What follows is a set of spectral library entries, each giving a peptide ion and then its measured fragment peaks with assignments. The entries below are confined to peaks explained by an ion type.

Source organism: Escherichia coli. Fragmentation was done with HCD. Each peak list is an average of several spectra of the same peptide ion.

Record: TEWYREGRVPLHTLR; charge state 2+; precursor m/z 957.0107
157.109	10	y1-H2O
175.121	45	y1
288.207	10	y2
736.342	22	b5
736.466	21	y6
832.965	17	y13-H2O++
833.454	21	y13-NH3++
835.528	10	y7
841.970	153	y13++
861.459	11	b14-NH3++
865.394	38	b6
869.962	40	b14++
870.451	39	b14++ 13C
948.016	399	parent-H2O++
948.506	999	parent-NH3++
1048.641	34	y9
1177.668	12	y10
1738.874	16	b14
Confidence: very high, 99%

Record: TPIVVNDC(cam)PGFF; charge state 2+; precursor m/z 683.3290
120.081	999	immonium F
133.043	34	immonium C(cam)
166.086	102	y1
171.113	40	a2
199.108	56	b2
302.149	64	int PGF
310.212	47	int PIV
312.191	75	b3
313.153	101	y2
411.260	108	b4
467.228	91	y4
510.328	67	b5
739.399	64	b7
899.429	90	b8
Confidence: very high, 99%

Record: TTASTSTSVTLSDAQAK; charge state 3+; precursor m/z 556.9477
101.072	164	immonium Q
129.103	215	y1-H2O
130.087	524	y1-NH3
147.113	165	y1
175.108	298	a2
185.093	258	b2-H2O
187.145	580	int TL-CO
203.103	272	b2
215.140	185	int TL
218.151	203	y2
256.130	172	b3-H2O
417.247	298	y4
532.274	180	y5
619.306	999	y6
732.391	445	y7
833.436	525	y8
Confidence: very high, 99%

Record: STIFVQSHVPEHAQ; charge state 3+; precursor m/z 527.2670
110.072	993	immonium H
120.081	999	immonium F
130.050	152	y1-NH3
147.077	204	y1
161.092	535	a2
171.077	237	b2-H2O
189.087	751	b2
218.113	220	y2
284.160	316	b3-H2O
355.172	208	y3
364.161	123	int PEH
435.199	169	int PEHA
566.281	182	y10++
581.268	849	y5
639.815	300	y11++
680.337	220	y6
904.428	172	y8
Confidence: very high, 99%